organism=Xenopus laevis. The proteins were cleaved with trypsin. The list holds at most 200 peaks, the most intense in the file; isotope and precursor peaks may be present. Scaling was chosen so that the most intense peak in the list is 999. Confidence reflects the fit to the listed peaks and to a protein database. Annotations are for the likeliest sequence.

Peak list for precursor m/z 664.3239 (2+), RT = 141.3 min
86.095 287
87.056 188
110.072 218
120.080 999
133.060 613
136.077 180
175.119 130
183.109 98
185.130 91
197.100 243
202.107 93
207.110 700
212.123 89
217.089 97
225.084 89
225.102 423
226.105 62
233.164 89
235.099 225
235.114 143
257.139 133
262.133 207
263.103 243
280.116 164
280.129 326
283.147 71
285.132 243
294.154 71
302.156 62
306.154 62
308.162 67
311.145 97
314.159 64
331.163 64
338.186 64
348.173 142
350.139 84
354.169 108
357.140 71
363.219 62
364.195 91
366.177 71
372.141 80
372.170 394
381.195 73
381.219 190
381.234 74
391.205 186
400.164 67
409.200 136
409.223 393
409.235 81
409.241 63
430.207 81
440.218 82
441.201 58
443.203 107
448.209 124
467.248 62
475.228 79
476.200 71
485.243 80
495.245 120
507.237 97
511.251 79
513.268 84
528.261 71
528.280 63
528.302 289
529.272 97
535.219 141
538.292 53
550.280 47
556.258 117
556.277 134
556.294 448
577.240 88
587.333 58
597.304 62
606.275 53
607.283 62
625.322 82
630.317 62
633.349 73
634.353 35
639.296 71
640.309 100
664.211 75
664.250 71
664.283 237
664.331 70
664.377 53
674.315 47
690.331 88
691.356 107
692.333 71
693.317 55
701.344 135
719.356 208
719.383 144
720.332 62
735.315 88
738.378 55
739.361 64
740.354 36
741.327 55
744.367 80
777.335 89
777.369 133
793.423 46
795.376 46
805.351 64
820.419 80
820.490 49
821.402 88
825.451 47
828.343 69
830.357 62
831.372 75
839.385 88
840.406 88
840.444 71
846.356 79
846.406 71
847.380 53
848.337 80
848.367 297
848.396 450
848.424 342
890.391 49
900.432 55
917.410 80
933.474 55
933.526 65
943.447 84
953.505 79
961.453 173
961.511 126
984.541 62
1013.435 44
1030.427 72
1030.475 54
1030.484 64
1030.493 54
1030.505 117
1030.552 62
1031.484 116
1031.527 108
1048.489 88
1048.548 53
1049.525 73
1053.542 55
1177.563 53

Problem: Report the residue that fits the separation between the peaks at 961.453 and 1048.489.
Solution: Gap of 87.036 observed, consistent with residue mass 87.032 for serine (S).

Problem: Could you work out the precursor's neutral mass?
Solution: The calculation (m/z − 1.00728) × 2 returns 1326.633 Da.

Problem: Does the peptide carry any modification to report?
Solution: No modification to report.

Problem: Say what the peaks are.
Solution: y1 +N (133.060) | y2 +F (280.129) | b2 +AI (185.130) | b4 +SH (409.223) | b5 +F (556.294) | b6 +Y (719.356) | b7 +E (848.396) | b8 +L (961.453) | b9 +S (1048.489) | y2-NH3 (263.103) | y3-NH3 (350.139) | b4-H2O (391.205) | b5-H2O (538.292) | b6-H2O (701.344) | b7-H2O (830.357) | b8-H2O (943.447) | b9-H2O (1030.505) | b10-H2O (1177.563) | a4 (381.219) | a5 (528.302) | a6 (691.356) | a8 (933.474) | parent 2+ (664.331) | int ISH (338.186) | int SHF (372.170) | int HFYE (577.240) | immonium L/I (86.095) | immonium N (87.056) | immonium H (110.072) | immonium F (120.080) | immonium Y (136.077)

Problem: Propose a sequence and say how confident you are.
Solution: AISHFYELSFN (very high, 99%)

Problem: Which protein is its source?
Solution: Uncharacterized protein LOC108700207 isoform X2 (LOC108700207, A0A8J0TPY3), residues 334 to 344; number of other genes with the same peptide: 1.